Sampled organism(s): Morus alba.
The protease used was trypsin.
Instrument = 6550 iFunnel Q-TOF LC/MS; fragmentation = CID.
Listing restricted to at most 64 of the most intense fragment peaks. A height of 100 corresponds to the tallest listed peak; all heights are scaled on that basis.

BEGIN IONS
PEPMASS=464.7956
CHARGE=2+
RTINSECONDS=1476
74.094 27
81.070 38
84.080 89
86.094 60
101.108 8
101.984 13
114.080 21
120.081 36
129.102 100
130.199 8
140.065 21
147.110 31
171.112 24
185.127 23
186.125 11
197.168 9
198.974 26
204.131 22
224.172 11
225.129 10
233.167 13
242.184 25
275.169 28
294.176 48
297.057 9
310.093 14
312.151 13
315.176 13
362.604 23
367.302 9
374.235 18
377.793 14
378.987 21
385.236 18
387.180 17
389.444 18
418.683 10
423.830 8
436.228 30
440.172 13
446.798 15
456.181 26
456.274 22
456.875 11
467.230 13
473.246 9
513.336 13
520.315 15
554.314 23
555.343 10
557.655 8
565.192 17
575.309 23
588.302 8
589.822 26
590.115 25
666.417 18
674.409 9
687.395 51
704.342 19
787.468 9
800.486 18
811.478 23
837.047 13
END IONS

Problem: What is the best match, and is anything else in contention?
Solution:
  KIEALVAGK (almost certain)

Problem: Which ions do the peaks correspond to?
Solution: 84.080 imm. K-NH3 | 86.094 imm. L/I | 101.108 a1 | 129.102 y1-H2O | 147.110 y1 | 204.131 y2 | 224.172 b2-H2O | 242.184 b2 | 275.169 y3 | 374.235 y4 | 456.274 parent-NH3(2+) | 555.343 b5 | 687.395 y7 | 800.486 y8

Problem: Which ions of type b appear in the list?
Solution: b2 and b5.

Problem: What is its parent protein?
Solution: Thioredoxin-like protein Clot (L484_013059, W9QYW1, Morus notabilis), residues 124 to 132.

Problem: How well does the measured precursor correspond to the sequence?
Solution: The expected m/z is 464.7949, making the error +1.4 ppm.